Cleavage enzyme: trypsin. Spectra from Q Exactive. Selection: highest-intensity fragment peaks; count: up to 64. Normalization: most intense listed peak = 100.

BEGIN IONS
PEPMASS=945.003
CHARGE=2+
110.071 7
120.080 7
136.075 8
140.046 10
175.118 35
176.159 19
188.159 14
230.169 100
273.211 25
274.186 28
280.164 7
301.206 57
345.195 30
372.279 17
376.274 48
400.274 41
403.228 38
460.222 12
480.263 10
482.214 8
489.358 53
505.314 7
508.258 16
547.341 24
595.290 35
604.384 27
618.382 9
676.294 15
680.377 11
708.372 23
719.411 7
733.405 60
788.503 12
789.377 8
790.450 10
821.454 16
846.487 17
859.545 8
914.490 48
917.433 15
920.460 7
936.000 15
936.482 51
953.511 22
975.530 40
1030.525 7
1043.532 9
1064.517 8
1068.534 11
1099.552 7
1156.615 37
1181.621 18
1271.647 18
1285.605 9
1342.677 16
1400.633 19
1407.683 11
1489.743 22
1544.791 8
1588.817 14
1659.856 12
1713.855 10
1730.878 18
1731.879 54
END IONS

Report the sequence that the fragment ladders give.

The precursor has m/z 945.003 and charge 2+, which gives a neutral mass of 1887.991 Da.

Beginning at water plus a proton (19.018), read the y ions from the C-terminus:
y1 175.118: +156.100 = R
y2 274.186: +99.068 = V
y3 403.228: +129.042 = E
y 914.490: +511.262 = residues not identified by this step
y 1043.532: +129.042 = E
y 1156.615: +113.083 = L/I
y 1271.647: +115.032 = D
y 1342.677: +71.030 = A
y 1489.743: +147.066 = F
y 1588.817: +99.074 = V
Subtracting the last y ion from MH+: 300.18 = A with the terminal +229.16

The b series is read from the N-terminus and starts from a proton (1.007):
b1 301.206: +300.199 = A with the terminal +229.16
b2 400.274: +99.068 = V
b3 547.341: +147.067 = F
b4 618.382: +71.041 = A
b5 733.405: +115.023 = D
b6 846.487: +113.082 = L/I
b7 975.530: +129.043 = E

Partial sequence: (tmt)-AVFADLE[511.262]EVR. L is written for L/I.

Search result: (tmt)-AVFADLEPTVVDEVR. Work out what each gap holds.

PTVVD accounts for the 511.262 gap (calc. 511.264).
Whole peptide: calculated 1888.014 Da, measured 1887.991.

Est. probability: 0.90
Interpreted peaks:
- 120.08: Imm-F
- 175.12: y1
- 230.17: whole tag
- 273.21: a1
- 274.19: y2
- 301.21: b1
- 372.28: a2
- 400.27: b2
- 403.23: y3
- 547.34: b3
- 618.38: b4
- 733.41: b5
- 846.49: b6
- 914.49: y8
- 936.00: precursor-H2O²⁺
- 975.53: b7
- 1043.53: y9
- 1156.62: y10
- 1271.65: y11
- 1342.68: y12
- 1489.74: y13
- 1588.82: y14